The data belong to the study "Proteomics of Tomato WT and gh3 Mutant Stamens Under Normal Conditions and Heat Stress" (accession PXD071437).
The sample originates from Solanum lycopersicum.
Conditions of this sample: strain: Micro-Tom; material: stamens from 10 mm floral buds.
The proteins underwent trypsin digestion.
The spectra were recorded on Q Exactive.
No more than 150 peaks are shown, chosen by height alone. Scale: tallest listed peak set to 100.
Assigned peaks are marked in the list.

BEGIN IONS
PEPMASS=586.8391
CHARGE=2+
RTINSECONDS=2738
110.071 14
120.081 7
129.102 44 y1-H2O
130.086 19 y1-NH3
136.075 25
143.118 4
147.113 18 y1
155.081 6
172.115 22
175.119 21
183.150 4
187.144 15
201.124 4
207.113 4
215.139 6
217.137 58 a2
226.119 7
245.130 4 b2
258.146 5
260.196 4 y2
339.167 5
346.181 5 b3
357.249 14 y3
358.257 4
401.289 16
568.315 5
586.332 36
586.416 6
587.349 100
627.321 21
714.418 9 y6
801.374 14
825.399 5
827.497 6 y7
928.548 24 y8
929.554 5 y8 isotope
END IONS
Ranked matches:
  MITIDNKPIK [confident]
Elemental formula: C52H93N13O15S | Error: +0.1 ppm | Matched intensity: 37% | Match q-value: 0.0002 | Measured neutral mass: 1171.664 Da | Residues whose order the peaks leave open: M1-I2, D5-K7